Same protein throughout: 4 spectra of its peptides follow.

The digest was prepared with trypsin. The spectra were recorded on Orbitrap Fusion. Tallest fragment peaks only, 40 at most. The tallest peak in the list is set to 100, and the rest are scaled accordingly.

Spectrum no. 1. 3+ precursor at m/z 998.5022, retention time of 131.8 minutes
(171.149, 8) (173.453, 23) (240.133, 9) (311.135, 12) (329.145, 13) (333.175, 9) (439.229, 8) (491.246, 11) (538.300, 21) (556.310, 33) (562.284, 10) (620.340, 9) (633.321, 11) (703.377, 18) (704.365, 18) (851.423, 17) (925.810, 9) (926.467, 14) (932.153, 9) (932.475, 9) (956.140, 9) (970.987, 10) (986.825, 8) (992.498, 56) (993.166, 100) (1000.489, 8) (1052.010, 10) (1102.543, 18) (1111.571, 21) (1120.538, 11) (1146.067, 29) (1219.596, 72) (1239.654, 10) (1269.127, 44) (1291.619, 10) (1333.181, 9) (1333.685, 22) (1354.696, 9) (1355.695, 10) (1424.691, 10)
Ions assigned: b3-H2O at 311.135; b3 at 329.145; y3 at 333.175; b4-H2O at 439.229; y5 at 491.246; b5-H2O at 538.300; b5 at 556.310; y6 at 562.284; y12 2+ at 620.340; y7 at 633.321; b6 at 703.377; y8 at 704.365; y9 at 851.423; p-H2O 3+ at 992.498; y19 2+ at 1052.010; y20 2+ at 1102.543; y11 at 1111.571; y21 2+ at 1146.067; y22 2+ at 1219.596; y12 at 1239.654; y23 2+ at 1269.127; y24 2+ at 1333.181; y24 2+ 13C at 1333.685; y13 at 1354.696; y13 13C at 1355.695
Best candidate: EAQKVFSTYTQEQVDKIFFAAASAADK
Match probability: 0.99

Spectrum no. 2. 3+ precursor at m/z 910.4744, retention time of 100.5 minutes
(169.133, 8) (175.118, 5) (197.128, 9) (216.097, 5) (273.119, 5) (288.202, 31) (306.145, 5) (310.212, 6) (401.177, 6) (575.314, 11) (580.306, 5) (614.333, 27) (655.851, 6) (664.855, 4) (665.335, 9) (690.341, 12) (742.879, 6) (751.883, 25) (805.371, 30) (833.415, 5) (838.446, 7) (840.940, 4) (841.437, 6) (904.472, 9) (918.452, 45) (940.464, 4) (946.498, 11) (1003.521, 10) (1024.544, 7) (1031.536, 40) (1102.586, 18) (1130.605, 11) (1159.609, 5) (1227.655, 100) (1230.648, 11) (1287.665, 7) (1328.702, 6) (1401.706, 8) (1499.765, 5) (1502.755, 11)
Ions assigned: internal-PV-CO at 169.133; y1 at 175.118; internal-PV at 197.128; internal-NT at 216.097; internal-GNT at 273.119; y2 at 288.202; b3 at 306.145; internal-PVI at 310.212; y5 at 575.314; b13 2+ at 580.306; y11 2+ at 614.333; y12-H2O 2+ at 655.851; y12 2+ at 664.855; y6 at 690.341; b17-H2O 2+ at 742.879; b17 2+ at 751.883; y7 at 805.371; b9 at 833.415; b19-H2O 2+ at 840.940; b19-NH3 2+ at 841.437; p-H2O 3+ at 904.472; y8 at 918.452; b10 at 946.498; b11 at 1003.521; y21-NH3 2+ at 1024.544; y9 at 1031.536; b12 at 1102.586; y10 at 1130.605; b13 at 1159.609; y11 at 1227.655; b14 at 1230.648; b15 at 1287.665; y12 at 1328.702; b16 at 1401.706; y14 at 1499.765; b17 at 1502.755
Best candidate: AAYSSGKPALGVGAGNTPVIIDDTADIR
Match probability: 0.99

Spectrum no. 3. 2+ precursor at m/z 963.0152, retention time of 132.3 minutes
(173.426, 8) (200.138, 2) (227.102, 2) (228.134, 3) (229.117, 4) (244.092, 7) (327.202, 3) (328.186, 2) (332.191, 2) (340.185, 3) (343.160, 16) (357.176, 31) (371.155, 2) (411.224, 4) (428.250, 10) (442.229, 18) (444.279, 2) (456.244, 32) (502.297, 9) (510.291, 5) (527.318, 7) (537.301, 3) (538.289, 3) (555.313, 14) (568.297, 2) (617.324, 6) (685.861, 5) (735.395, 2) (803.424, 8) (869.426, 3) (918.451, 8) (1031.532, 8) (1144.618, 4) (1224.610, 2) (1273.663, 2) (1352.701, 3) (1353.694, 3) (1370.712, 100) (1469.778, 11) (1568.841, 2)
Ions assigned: y2-H2O at 200.138; internal-PE at 227.102; internal-QV at 228.134; b2 at 229.117; internal-DQ at 244.092; internal-QVV at 327.202; y3 at 332.191; internal-PEI at 340.185; internal-DQV at 343.160; b3 at 357.176; y4-NH3 at 428.250; internal-DQVV at 442.229; b4 at 456.244; y5 at 502.297; a5 at 527.318; b5-H2O at 537.301; b5-NH3 at 538.289; b5 at 555.313; internal-PEIID at 568.297; y6 at 617.324; y13 2+ at 685.861; y14 2+ at 735.395; y8 at 803.424; y9 at 918.451; y10 at 1031.532; y11 at 1144.618; y12 at 1273.663; y13-H2O at 1352.701; y13-NH3 at 1353.694; y13 at 1370.712; y14 at 1469.778; y15 at 1568.841
Best candidate: IDQVVPEIIDSVDGLNAK
Match probability: 0.99

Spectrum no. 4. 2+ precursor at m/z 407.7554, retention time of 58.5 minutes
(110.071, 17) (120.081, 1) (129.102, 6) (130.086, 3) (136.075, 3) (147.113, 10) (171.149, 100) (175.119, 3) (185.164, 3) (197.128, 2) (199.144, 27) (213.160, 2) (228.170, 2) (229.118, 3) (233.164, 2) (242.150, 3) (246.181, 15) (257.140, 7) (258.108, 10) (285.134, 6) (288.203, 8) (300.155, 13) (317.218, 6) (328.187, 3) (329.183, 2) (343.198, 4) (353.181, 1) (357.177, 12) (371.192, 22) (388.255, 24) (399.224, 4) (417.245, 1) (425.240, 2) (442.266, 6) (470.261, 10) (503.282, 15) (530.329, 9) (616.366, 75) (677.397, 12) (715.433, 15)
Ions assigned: y1-H2O at 129.102; y1-NH3 at 130.086; y1 at 147.113; a2 at 171.149; internal-VL-CO at 185.164; b2 at 199.144; internal-VL at 213.160; y2-H2O at 228.170; internal-LD at 229.118; internal-AAV at 242.150; y2 at 246.181; internal-DAA at 258.108; internal-LDA at 300.155; y3 at 317.218; internal-VLD at 328.187; internal-DAAV at 357.177; internal-LDAA at 371.192; y4 at 388.255; internal-VLDA at 399.224; y5 at 503.282; y6 at 616.366; y7 at 715.433
Best candidate: VVLDAAVK
Match probability: 0.99

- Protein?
  Aldehyde-alcohol dehydrogenase (adhE, A0A3E2V859, Enterocloster citroniae).

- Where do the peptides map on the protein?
  IDQVVPEIIDSVDGLNAK (5-22), EAQKVFSTYTQEQVDKIFFAAASAADK (28-54), VVLDAAVK (162-169), AAYSSGKPALGVGAGNTPVIIDDTADIR (209-236).

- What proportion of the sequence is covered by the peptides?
  9%, that is 81 of 870 residues.